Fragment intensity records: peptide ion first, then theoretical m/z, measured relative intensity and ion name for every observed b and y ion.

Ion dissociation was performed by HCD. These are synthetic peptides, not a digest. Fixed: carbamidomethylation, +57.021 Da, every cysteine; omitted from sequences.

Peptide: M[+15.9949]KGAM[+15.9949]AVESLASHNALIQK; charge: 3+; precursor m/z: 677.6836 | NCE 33
picco 147.113 int. 1000 y1
picco 167.083 int. 127 b3++
picco 275.171 int. 473 y2
picco 276.138 int. 345 b2
picco 361.172 int. 146 b7++
picco 388.255 int. 273 y3
picco 404.196 int. 146 b4
picco 412.243 int. 291 y7++
picco 425.694 int. 109 b8++
picco 455.759 int. 109 y8++
picco 469.210 int. 127 b9++
picco 491.277 int. 273 y9++
picco 551.232 int. 146 b5
picco 572.377 int. 164 y5
picco 622.269 int. 291 b6
picco 655.857 int. 109 y12++
picco 686.420 int. 491 y6
picco 721.337 int. 182 b7
picco 730.337 int. 309 b14++
picco 740.910 int. 146 y14++
picco 765.856 int. 527 b15++
picco 814.427 int. 146 y15++
picco 822.398 int. 563 b16++
picco 823.478 int. 418 y7
picco 849.946 int. 127 y16++
picco 878.457 int. 327 y17++
picco 910.510 int. 600 y8
picco 937.412 int. 146 b9
picco 942.504 int. 146 y18++
picco 981.548 int. 618 y9
picco 1094.632 int. 164 y10
picco 1181.664 int. 200 y11
picco 1208.565 int. 109 b12
picco 1310.706 int. 309 y12

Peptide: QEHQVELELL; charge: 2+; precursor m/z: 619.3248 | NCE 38
picco 132.102 int. 540 y1
picco 245.186 int. 700 y2
picco 258.108 int. 40 b2
picco 311.651 int. 60 b5++
picco 376.172 int. 160 b6++
picco 395.167 int. 740 b3
picco 523.226 int. 700 b4
picco 622.294 int. 610 b5
picco 751.337 int. 1000 b6
picco 864.421 int. 440 b7
picco 993.464 int. 280 b8

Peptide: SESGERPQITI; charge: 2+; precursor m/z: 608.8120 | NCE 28
picco 132.102 int. 180 y1
picco 217.082 int. 800 b2
picco 233.150 int. 1000 y2
picco 304.114 int. 100 b3
picco 346.234 int. 40 y3
picco 361.135 int. 10 b4
picco 436.199 int. 190 b8++
picco 490.178 int. 20 b5
picco 492.741 int. 200 b9++
picco 500.775 int. 10 y9++
picco 543.265 int. 350 b10++
picco 571.345 int. 90 y5
picco 646.279 int. 210 b6
picco 727.446 int. 100 y6
picco 743.332 int. 10 b7
picco 856.489 int. 50 y7
picco 871.390 int. 430 b8
picco 913.510 int. 240 y8
picco 984.474 int. 830 b9
picco 1000.542 int. 950 y9
picco 1085.522 int. 180 b10

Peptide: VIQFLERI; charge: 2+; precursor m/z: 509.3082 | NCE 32
picco 132.102 int. 30 y1
picco 213.160 int. 170 b2
picco 265.668 int. 30 y4++
picco 288.203 int. 80 y2
picco 341.218 int. 80 b3
picco 403.232 int. 30 y6++
picco 417.246 int. 170 y3
picco 459.774 int. 20 y7++
picco 488.287 int. 10 b4
picco 530.330 int. 240 y4
picco 677.398 int. 580 y5
picco 805.457 int. 1000 y6
picco 918.541 int. 90 y7

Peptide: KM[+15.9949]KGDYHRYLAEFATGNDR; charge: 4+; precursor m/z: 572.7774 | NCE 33
picco 175.119 int. 420 y1
picco 231.109 int. 20 y4++
picco 276.138 int. 60 b2
picco 281.633 int. 140 y5++
picco 290.146 int. 40 y2
picco 317.151 int. 20 y6++
picco 399.194 int. 20 b9+++
picco 404.189 int. 120 y3
picco 436.889 int. 70 b10+++
picco 460.568 int. 70 b11+++
picco 461.210 int. 710 y4
picco 503.582 int. 250 b12+++
picco 516.756 int. 30 b8++
picco 517.255 int. 20 y13+++
picco 552.605 int. 70 b13+++
picco 562.258 int. 1000 y5
picco 576.281 int. 100 b5
picco 598.287 int. 90 b9++
picco 633.295 int. 430 y6
picco 654.830 int. 90 b10++
picco 690.348 int. 190 b11++
picco 706.849 int. 10 y12++
picco 754.869 int. 590 b12++
picco 775.379 int. 20 y13++
picco 780.363 int. 80 y7
picco 828.404 int. 140 b13++
picco 863.922 int. 40 b14++
picco 909.406 int. 10 y8

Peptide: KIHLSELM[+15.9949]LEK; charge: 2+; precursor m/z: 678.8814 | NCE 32
picco 147.113 int. 297 y1
picco 242.186 int. 77 b2
picco 276.155 int. 132 y2
picco 379.245 int. 132 b3
picco 389.239 int. 110 y3
picco 484.765 int. 132 b8++
picco 492.329 int. 143 b4
picco 536.275 int. 77 y4
picco 541.307 int. 33 b9++
picco 558.292 int. 1000 y9++
picco 605.829 int. 55 b10++
picco 614.834 int. 143 y10++
picco 649.359 int. 77 y5
picco 708.404 int. 55 b6
picco 778.401 int. 66 y6
picco 821.488 int. 66 b7
picco 865.434 int. 461 y7
picco 968.523 int. 110 b8
picco 978.518 int. 319 y8
picco 1081.607 int. 88 b9
picco 1115.577 int. 198 y9
picco 1210.650 int. 77 b10
picco 1228.661 int. 66 y10